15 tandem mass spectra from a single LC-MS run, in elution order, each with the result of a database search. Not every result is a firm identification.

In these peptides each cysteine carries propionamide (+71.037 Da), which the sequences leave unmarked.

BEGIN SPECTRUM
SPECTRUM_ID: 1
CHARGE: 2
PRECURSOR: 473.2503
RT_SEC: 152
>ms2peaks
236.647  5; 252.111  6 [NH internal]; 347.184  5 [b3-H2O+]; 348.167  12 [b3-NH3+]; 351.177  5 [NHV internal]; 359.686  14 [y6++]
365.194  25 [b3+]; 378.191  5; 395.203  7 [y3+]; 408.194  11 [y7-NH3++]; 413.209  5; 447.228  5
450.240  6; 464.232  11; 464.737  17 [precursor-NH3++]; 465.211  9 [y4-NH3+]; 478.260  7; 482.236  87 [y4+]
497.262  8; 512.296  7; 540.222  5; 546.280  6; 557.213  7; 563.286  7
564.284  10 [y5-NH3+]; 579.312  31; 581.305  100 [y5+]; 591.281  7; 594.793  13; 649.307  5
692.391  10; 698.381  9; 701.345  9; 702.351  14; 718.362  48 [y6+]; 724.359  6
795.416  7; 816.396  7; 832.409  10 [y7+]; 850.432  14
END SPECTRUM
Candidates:
- LNHVSYGR | 99%
Intensity explained: 63%
Bonds covered: 5 of 7
Observed mass: 944.486 Da
Cleavage: one end was not made by the enzyme
Residues the ladder does not order: Y6-R8

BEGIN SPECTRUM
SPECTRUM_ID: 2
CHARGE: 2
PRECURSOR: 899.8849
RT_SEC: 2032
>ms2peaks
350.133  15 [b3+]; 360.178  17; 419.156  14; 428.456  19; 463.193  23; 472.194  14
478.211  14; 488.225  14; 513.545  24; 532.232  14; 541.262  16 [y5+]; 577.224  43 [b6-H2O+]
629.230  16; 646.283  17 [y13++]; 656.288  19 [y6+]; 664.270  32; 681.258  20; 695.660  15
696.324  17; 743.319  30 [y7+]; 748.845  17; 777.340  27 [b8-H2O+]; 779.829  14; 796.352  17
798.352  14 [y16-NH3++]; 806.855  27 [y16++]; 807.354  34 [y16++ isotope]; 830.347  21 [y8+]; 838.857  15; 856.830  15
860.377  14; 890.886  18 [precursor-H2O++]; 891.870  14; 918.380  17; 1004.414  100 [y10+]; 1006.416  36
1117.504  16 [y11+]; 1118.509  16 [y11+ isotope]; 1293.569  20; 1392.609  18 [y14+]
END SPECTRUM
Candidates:
- DAYGTSSLSSSSN[Deamidated]SGSYK | 98%
Intensity explained: 50%
Bonds covered: 10 of 17
Organism: Homo sapiens
Observed mass: 1797.755 Da
Residues the ladder does not order: D1-A2, S14-K18

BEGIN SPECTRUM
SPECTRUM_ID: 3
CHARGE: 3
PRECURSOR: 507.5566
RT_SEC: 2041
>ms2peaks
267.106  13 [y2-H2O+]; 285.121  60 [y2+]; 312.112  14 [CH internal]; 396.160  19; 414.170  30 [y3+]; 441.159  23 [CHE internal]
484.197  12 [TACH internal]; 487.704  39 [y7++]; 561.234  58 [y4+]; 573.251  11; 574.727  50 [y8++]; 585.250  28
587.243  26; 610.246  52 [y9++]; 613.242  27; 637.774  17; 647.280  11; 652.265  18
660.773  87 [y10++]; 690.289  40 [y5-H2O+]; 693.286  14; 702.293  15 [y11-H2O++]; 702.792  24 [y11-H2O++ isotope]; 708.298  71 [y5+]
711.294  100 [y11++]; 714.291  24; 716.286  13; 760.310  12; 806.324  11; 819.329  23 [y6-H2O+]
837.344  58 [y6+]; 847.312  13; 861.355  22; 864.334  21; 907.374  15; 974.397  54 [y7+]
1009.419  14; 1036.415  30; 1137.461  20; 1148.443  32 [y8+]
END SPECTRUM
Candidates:
- VTTACHEFFEHE | 99%
Intensity explained: 70%
Bonds covered: 10 of 11
Organism: Homo sapiens
Observed mass: 1519.648 Da
Cleavage: one end was not made by the enzyme
Residues the ladder does not order: H11-E12

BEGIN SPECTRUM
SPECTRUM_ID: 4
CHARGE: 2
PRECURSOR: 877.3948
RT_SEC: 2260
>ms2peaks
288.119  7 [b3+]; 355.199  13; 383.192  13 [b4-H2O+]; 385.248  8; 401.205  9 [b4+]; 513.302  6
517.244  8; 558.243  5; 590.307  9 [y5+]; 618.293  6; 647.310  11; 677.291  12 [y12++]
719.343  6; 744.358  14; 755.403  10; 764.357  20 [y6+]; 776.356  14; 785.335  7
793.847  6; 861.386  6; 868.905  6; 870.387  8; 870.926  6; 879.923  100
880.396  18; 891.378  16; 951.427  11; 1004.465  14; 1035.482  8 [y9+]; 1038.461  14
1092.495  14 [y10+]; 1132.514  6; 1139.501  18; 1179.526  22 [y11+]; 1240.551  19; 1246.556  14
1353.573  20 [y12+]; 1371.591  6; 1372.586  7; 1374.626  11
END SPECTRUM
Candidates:
- EGTICSGN[Deamidated]GVCSNELK | 85%
- none of these | 15%
Intensity explained: 25%
Bonds covered: 7 of 15
Organism: Homo sapiens
Observed mass: 1752.775 Da
Residues the ladder does not order: E1-T3, N8-V10, S12-K16

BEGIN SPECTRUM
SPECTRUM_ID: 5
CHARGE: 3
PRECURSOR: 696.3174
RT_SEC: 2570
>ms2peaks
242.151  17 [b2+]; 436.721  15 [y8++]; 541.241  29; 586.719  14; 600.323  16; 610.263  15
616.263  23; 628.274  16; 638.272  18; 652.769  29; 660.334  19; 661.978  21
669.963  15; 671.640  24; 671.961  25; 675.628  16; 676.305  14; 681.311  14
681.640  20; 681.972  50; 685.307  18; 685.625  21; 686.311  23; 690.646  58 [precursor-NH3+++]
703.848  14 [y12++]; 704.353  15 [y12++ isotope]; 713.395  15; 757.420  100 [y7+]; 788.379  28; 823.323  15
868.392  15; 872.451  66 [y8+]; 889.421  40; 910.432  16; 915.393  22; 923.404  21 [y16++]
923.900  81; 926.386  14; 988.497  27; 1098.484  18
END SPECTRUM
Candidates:
- LQIASDENYKDPTNLQGK with an iron(III) ion in place of three protons (+52.911 Da) (unlocalised) | 40%
- none of these | 60%
Observed mass: 2085.930 Da

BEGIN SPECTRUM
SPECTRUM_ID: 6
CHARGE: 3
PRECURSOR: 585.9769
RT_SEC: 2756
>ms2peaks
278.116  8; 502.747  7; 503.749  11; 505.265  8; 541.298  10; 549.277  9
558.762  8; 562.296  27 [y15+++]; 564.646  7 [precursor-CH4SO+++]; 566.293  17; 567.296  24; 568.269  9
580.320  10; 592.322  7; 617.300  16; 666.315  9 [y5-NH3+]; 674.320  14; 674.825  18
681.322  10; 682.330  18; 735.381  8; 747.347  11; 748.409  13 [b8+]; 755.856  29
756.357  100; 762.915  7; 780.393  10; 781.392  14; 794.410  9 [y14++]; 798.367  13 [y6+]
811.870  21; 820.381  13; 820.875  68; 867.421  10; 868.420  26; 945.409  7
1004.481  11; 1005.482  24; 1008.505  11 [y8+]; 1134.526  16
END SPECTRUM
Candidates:
- APSGHGLKPLDIEFM[Oxidation]K | 60%
- none of these | 40%
Observed mass: 1754.909 Da

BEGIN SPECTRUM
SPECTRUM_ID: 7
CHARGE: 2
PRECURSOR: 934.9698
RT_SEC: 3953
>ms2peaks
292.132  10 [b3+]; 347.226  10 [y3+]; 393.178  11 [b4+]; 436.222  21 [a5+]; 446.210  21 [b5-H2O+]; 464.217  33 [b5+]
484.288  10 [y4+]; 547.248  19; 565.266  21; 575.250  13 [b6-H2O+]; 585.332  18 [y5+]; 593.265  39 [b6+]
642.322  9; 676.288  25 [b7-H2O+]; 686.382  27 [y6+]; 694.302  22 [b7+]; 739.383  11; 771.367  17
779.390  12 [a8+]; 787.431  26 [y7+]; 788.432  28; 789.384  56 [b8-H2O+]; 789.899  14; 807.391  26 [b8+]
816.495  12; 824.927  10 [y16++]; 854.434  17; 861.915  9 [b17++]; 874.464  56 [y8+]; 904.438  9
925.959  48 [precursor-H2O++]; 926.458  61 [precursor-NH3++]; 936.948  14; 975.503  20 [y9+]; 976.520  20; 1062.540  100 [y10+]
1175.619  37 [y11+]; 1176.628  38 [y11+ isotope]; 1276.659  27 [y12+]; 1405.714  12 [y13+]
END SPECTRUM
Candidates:
- YGATAETLSTSTTTHVTK | 99%
Intensity explained: 81%
Bonds covered: 15 of 17
Organism: Homo sapiens
Observed mass: 1867.925 Da
Cleavage: one end was not made by the enzyme
Residues the ladder does not order: Y1-G2, V16-T17

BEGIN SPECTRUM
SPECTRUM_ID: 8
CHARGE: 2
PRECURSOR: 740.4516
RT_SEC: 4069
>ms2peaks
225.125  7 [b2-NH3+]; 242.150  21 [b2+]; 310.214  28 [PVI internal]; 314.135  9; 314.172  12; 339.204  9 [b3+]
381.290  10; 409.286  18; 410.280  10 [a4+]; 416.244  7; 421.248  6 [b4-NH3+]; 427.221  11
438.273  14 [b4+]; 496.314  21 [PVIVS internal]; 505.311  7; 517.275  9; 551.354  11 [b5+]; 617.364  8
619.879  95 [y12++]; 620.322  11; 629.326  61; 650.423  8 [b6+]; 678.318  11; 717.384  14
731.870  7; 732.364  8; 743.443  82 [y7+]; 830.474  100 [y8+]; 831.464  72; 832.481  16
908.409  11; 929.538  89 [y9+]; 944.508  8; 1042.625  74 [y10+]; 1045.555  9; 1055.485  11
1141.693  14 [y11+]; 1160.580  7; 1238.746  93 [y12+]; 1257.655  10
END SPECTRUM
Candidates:
- LQPVIVSPSGTILR | 90%
Intensity explained: 66%
Bonds covered: 6 of 13
Organism: Homo sapiens
Observed mass: 1478.889 Da
Cleavage: one end was not made by the enzyme
Residues the ladder does not order: L1-Q2, P8-R14

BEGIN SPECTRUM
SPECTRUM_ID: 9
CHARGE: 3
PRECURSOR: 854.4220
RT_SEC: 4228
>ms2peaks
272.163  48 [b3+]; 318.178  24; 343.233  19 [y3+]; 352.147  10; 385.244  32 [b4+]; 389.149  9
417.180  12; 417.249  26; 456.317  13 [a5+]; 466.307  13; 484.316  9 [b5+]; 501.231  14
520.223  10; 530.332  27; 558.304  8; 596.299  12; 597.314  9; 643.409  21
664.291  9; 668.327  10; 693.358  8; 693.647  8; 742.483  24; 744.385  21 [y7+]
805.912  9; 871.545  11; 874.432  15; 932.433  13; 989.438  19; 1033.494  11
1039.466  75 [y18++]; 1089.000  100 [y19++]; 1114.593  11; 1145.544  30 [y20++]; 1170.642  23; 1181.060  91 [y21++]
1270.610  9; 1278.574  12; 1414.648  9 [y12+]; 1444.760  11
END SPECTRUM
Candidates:
- TVALVTDNAVYHWSMEGESQPVK | 90%
Intensity explained: 53%
Bonds covered: 7 of 22
Organism: Homo sapiens
Observed mass: 2560.244 Da
Cleavage: one end was not made by the enzyme
Residues the ladder does not order: T1-V2, T6-Y11, H12-E16, G17-Q20, P21-K23

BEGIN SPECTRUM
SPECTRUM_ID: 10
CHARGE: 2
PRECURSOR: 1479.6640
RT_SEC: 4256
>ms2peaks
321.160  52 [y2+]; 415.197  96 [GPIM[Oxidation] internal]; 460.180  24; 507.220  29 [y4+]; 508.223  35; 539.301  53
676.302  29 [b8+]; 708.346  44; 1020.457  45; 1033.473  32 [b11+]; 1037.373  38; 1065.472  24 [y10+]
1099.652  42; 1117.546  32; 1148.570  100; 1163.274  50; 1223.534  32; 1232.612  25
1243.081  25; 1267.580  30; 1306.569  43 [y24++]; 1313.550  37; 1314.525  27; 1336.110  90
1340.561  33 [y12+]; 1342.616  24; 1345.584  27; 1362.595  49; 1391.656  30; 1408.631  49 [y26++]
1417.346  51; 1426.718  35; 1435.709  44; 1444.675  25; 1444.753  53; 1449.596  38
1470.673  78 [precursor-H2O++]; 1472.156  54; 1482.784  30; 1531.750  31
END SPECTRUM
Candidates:
- AAFGQGSGPIM[Oxidation]LDEVQ[Deamidated]CTGTEASLADCK | 50%
- AAFGQGSGPIM[Oxidation]LDEVQCTGTEASLADCK as its M+1 isotope | 35%
- none of these | 15%
Deamidation and a 13C precursor both add about 1 Da.
Organism: Homo sapiens
Observed mass: 2957.313 Da

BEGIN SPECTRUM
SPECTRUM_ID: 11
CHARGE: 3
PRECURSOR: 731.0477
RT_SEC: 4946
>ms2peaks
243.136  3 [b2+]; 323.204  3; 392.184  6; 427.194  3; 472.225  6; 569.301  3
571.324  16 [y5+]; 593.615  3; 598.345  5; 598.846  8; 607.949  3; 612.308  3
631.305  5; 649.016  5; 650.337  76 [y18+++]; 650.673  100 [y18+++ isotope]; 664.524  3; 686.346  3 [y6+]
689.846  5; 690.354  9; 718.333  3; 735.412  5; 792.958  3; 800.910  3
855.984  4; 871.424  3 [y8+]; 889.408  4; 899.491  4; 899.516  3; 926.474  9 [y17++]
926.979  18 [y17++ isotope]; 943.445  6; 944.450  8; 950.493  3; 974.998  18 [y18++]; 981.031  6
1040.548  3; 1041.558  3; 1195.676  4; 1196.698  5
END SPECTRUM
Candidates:
- ELPPGVEELLN[Deamidated]KGQDPLADR | 70%
- none of these | 30%
Observed mass: 2190.121 Da

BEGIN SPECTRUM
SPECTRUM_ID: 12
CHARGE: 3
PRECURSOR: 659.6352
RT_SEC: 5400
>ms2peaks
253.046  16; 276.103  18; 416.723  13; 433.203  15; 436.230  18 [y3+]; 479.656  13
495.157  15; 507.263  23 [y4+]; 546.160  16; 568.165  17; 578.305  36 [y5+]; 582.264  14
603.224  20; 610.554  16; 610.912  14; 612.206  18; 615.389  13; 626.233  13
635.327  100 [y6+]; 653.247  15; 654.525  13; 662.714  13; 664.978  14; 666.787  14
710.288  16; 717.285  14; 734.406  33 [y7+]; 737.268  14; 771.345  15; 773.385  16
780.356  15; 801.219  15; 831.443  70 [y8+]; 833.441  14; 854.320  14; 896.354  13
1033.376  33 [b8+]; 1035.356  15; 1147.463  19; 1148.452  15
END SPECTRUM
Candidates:
- LAMQEFM[Oxidation]ILPVGAANFR with an iron(III) ion in place of three protons (+52.911 Da) (unlocalised) | 25%
- LAM[Oxidation]QEFMILPVGAANFR, carrying an iron(III) ion in place of three protons (+52.911 Da) at an undetermined site | 15%
- none of these | 60%
The site of the modification is ambiguous.
Observed mass: 1975.884 Da

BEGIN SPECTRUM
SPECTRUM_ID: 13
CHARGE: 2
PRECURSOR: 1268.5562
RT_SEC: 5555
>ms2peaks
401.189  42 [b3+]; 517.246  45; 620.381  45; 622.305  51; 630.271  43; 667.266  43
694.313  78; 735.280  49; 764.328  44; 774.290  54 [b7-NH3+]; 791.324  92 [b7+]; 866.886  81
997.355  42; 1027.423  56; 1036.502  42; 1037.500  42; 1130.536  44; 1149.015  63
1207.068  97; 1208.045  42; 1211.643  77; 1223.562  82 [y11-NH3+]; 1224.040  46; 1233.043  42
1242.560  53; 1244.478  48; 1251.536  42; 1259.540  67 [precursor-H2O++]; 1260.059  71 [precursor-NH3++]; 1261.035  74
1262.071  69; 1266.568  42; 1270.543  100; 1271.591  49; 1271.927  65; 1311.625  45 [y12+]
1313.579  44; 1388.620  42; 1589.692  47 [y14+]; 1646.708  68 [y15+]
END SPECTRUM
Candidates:
- [Formyl]-IMQSSSEVGYDAMAGDFVNMVEK | 40%
- none of these | 60%
Observed mass: 2535.098 Da

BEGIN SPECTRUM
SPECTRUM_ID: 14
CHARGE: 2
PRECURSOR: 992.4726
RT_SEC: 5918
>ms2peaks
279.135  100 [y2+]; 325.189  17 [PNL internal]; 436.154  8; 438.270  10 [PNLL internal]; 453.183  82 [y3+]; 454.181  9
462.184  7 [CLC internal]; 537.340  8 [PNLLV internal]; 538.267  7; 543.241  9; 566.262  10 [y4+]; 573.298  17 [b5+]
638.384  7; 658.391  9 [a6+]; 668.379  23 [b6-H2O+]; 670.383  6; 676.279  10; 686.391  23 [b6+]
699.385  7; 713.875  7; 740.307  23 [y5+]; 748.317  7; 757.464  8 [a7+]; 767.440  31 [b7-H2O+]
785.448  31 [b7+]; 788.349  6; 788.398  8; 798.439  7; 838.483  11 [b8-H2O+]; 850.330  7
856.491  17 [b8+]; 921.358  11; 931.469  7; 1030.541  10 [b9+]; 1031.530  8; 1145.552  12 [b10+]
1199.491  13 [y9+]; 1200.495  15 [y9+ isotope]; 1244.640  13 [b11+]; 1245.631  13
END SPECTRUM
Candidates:
- TFPNLLVACDVCLCPY | 99%
Intensity explained: 77%
Bonds covered: 10 of 15
Organism: Homo sapiens
Observed mass: 1982.931 Da
Cleavage: one end was not made by the enzyme
Residues the ladder does not order: T1-L5, P15-Y16

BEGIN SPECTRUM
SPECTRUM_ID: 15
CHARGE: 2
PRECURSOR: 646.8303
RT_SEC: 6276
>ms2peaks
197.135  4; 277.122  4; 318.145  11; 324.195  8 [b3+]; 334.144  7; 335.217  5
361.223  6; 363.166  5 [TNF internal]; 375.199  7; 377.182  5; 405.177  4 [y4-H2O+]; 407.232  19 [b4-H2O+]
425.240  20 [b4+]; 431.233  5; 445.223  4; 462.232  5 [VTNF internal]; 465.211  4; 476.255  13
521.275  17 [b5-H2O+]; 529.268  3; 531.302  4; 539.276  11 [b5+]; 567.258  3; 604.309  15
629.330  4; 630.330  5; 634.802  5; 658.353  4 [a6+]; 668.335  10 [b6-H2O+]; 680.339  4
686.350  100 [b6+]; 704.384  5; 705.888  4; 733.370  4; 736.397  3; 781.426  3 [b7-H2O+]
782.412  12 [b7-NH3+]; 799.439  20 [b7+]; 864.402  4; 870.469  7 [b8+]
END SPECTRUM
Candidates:
- [Glu->pyro-Glu]-EIVTNFLAGFEA | 75%
- none of these | 25%
Observed mass: 1291.646 Da

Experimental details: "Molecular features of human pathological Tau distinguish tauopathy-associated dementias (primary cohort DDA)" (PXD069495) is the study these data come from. Sample organism: Homo sapiens. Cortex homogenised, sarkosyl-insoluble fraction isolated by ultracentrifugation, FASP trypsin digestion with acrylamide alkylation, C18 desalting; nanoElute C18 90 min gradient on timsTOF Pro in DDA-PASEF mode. The sample: material: cerebral cortex; clinical group: chronic traumatic encephalopathy; extract: sarkosyl-insoluble fraction. Protein cleavage by trypsin. Instrument used: timsTOF Pro.